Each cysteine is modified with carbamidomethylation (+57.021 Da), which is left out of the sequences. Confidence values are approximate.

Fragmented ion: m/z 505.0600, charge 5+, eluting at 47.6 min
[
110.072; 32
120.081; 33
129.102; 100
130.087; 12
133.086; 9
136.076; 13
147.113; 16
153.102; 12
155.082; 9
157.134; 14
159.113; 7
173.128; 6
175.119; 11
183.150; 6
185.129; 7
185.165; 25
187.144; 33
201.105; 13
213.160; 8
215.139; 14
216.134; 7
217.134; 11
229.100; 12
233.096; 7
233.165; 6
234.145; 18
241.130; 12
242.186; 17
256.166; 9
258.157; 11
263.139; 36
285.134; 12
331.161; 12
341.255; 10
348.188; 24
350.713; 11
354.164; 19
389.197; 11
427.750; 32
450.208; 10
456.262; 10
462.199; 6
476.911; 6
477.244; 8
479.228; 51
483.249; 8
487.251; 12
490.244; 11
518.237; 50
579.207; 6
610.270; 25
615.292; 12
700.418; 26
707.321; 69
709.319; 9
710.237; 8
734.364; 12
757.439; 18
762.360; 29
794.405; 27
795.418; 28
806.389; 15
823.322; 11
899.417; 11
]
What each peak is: 147.11: y1 | 234.15: y2 | 348.19: y3 | 479.23: y4 | 610.27: y5 | 707.32: y6 | 354.16: y6++ | 806.39: y7 | 258.16: b2 | 389.20: b3 | 518.24: b4 | 615.29: b5 | 762.36: b6 | 899.42: b7 | 450.21: b7++ | 794.41: b13++ | 129.10: y1-H2O | 130.09: y1-NH3 | 216.13: y2-H2O | 331.16: y3-NH3 | 462.20: y4-NH3 | 241.13: b2-NH3 | 490.24: a4 | 734.36: a6 | 185.17: internal VI-CO | 201.11: internal PM-CO | 213.16: internal VI | 229.10: internal PM | 242.19: internal IK | 285.13: internal FH | 341.26: internal VIK | 456.26: internal KVPM | 477.24: internal FKNS | 110.07: Imm-H | 120.08: Imm-F
Shortlist: {"TRMEPFHFKNSVIKVPMMNSK": "fairly high, 90%"}
Mods: none | Precursor error: -6.6 ppm | Intensity explained: 66% | Protein's organism: Homo sapiens | Precursor neutral mass: 2520.264 Da | Order taken from the database: T1-R2, F8-I13

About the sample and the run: Sample organism: Homo sapiens. Enzyme: trypsin. Fragmentation used: HCD.